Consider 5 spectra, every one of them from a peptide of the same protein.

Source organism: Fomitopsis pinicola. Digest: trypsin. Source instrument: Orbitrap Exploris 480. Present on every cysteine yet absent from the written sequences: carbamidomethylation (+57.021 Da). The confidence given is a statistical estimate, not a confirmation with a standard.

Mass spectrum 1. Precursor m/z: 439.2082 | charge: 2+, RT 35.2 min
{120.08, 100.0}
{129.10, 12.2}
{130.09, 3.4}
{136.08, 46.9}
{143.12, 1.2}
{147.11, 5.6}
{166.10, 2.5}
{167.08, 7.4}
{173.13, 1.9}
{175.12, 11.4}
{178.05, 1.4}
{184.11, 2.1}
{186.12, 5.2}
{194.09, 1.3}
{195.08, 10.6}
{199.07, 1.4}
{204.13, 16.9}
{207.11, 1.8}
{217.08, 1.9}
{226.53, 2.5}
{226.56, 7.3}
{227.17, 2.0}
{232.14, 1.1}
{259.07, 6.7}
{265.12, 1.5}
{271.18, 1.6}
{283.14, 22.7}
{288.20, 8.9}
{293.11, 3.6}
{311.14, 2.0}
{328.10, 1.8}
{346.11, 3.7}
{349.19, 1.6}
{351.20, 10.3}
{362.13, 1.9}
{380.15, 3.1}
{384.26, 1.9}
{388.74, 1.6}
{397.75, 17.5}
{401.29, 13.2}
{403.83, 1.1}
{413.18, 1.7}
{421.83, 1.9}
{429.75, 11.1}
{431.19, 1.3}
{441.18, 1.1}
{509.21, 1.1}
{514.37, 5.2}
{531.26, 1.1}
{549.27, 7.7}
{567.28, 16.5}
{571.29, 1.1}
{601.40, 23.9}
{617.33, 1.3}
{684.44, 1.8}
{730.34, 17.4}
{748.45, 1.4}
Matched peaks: 120.08 Imm-F | 129.10 y1-H2O | 130.09 y1-NH3 | 136.08 Imm-Y | 147.11 y1 | 186.12 y2-H2O | 199.07 int ES-H2O | 204.13 y2 | 217.08 int ES | 265.12 int YE-CO | 283.14 a2 | 293.11 int YE | 311.14 b2 | 351.20 y3 | 362.13 int YES-H2O | 380.15 int YES | 509.21 b4-H2O | 549.27 y5-H2O | 567.28 y5 | 730.34 y6
Peptide call: FYESFGK
P(correct): 0.98

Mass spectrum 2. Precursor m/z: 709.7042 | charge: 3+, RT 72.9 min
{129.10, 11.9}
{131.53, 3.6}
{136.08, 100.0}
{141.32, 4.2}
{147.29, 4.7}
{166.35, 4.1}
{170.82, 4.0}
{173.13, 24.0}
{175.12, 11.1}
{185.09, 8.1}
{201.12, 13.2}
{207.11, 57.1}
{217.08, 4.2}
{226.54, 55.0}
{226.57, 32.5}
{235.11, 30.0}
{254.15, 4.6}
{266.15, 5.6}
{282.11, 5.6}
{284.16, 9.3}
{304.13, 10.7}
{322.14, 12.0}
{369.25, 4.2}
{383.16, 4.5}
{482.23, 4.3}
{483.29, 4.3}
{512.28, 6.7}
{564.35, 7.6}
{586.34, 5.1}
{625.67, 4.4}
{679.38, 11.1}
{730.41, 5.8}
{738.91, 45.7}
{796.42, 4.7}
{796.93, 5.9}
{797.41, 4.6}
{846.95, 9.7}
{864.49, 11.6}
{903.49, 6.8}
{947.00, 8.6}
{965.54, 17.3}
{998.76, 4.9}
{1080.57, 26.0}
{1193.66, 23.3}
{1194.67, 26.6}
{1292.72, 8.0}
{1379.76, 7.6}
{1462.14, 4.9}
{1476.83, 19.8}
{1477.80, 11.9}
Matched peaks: 136.08 Imm-Y | 173.13 int SL-CO | 175.12 y1 | 185.09 int PS | 201.12 int SL | 207.11 a2 | 217.08 int TD | 235.11 b2 | 266.15 int PSV-H2O | 284.16 int PSV | 304.13 b3-H2O | 322.14 b3 | 564.35 y4 | 679.38 y5 | 738.91 y13(2+) | 796.42 y14(2+) | 796.93 y14(2+) iso1 | 846.95 y15(2+) | 864.49 y7 | 903.49 y16(2+) | 947.00 y17(2+) | 965.54 y8 | 1080.57 y9 | 1193.66 y10 | 1194.67 y10 iso1 | 1292.72 y11 | 1379.76 y12 | 1476.83 y13
Peptide call: YASLTDPSVLDTGKDLYIR
P(correct): 0.99

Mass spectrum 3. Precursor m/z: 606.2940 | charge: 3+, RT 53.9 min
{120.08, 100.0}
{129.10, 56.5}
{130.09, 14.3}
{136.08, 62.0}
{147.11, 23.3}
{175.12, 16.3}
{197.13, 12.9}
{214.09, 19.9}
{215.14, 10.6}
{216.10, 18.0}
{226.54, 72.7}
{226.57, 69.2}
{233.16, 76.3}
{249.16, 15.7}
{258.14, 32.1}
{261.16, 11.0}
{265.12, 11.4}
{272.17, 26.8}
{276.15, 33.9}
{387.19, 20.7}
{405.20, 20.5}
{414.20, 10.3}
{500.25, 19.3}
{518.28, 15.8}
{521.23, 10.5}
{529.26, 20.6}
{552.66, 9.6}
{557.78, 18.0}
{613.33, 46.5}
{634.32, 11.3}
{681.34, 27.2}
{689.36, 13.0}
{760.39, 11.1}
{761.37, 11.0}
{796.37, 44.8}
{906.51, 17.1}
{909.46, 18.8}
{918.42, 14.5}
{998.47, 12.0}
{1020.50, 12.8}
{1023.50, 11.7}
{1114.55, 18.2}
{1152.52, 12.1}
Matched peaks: 120.08 Imm-F | 129.10 y1-H2O | 130.09 y1-NH3 | 136.08 Imm-Y | 147.11 y1 | 233.16 a2 | 258.14 y2-H2O | 261.16 b2 | 276.15 y2 | 387.19 y3-H2O | 405.20 y3 | 518.28 y4 | 681.34 y5 | 796.37 y6 | 909.46 y7 | 1020.50 y8-NH3
Peptide call: LFM[Oxidation]KEDQLDYLEEK
P(correct): 0.99

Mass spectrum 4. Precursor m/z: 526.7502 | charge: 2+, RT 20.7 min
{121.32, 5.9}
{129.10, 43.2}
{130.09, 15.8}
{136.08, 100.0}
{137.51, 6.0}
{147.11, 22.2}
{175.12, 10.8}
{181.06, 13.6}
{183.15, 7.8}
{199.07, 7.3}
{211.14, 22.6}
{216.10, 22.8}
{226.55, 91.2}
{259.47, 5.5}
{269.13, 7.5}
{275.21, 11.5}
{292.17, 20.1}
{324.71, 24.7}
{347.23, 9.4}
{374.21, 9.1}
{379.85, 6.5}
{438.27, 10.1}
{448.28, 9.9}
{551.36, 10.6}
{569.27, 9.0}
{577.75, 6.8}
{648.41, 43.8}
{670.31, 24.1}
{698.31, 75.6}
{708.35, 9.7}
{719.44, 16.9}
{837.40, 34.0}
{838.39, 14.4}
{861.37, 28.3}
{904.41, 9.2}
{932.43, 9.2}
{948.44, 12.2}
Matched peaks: 129.10 y1-H2O | 130.09 y1-NH3 | 147.11 y1 | 199.07 b2-NH3 | 216.10 b2 | 347.23 y3 | 448.28 y4 | 837.40 y7 | 948.44 y8-NH3
Peptide call: SQEEMTSLK
P(correct): 0.99
Likely co-fragmented peptide: ERPEGEYAPLYKK [z=3] - 275.21 y2 | 438.27 y3 | 551.36 y4 | 648.41 y5 | 698.31 b6 | 719.44 y6 | 861.37 b7

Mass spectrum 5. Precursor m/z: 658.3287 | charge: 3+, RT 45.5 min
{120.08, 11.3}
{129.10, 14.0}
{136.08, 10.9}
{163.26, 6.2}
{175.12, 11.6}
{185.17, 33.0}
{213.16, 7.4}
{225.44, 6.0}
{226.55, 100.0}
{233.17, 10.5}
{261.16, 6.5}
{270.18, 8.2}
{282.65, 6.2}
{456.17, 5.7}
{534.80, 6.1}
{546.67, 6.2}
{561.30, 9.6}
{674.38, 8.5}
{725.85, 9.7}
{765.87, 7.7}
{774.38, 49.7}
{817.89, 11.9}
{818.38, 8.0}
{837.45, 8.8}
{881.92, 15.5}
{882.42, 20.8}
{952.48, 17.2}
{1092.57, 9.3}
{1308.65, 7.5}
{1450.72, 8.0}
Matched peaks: 120.08 Imm-F | 136.08 Imm-Y | 175.12 y1 | 233.17 a2 | 261.16 b2 | 561.30 y4 | 674.38 y5 | 774.38 y12-H2O(2+) | 837.45 y6 | 952.48 y7 | 1308.65 y10
Peptide call: LFM[Oxidation]KEDQLDYLEEKR
P(correct): 0.99

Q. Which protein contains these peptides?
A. Histidine kinase/HSP90-like ATPase domain-containing protein (FOMPIDRAFT_1109676, S8EQ62, Fomitopsis schrenkii).

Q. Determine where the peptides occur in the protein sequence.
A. YASLTDPSVLDTGKDLYIR (47-65), LFMKEDQLDYLEEK (175-188), LFMKEDQLDYLEEKR (175-189), FYESFGK (410-416), SQEEMTSLK (443-451).

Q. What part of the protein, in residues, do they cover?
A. 50 of 702 residues, which is 7%.